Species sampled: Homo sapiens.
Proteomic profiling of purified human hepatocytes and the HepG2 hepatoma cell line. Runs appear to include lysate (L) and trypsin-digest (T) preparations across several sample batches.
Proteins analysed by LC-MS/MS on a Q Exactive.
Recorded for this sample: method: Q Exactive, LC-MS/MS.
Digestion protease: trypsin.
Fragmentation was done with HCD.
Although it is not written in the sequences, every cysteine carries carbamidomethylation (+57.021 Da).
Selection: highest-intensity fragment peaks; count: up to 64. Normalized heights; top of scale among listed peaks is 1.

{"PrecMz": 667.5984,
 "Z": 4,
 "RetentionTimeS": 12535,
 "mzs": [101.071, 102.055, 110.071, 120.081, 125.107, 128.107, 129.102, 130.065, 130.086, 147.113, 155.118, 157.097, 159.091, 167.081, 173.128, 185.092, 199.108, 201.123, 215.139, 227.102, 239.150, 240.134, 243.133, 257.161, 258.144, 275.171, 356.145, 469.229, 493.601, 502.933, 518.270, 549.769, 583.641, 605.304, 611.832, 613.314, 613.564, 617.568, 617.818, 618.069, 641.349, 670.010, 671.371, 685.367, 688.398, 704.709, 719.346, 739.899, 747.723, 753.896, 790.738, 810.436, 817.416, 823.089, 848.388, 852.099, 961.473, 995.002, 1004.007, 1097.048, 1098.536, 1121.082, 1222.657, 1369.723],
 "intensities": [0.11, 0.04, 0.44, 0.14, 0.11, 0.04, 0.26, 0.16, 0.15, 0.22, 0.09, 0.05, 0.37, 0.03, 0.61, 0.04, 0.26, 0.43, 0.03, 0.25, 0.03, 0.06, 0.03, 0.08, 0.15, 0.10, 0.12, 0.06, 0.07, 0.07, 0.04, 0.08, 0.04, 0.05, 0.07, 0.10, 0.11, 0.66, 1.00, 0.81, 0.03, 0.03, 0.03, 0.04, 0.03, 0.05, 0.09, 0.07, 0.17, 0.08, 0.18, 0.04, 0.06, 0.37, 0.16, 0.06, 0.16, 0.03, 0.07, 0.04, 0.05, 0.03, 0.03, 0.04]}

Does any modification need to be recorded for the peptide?
No reportable modification.

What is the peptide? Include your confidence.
{"LSPEELLLRWANFHLENSGWQK": 0.99}

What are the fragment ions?
101.071 immonium Q
102.055 immonium E
110.071 immonium H
120.081 immonium F
129.102 y1-H2O
130.086 y1-NH3
147.113 y1
157.097 internal-SP-CO
159.091 immonium W
167.081 internal-SP-H2O
173.128 a2
185.092 internal-SP
199.108 internal-PE-CO
201.123 b2
215.139 internal-EL-CO
227.102 internal-PE
243.133 internal-EL
257.161 y2-H2O
258.144 y2-NH3
275.171 y2
356.145 internal-PEE
469.229 internal-PEEL
518.270 y4
549.769 y9^2+
605.304 y5
617.568 y20^4+
617.818 y20^4+ iso1
618.069 y20^4+ iso2
704.709 y17^3+
719.346 y6
747.723 y18^3+
790.738 y19^3+
823.089 y20^3+
848.388 y7
852.099 y21^3+
961.473 y8
1098.536 y9
1121.082 y18^2+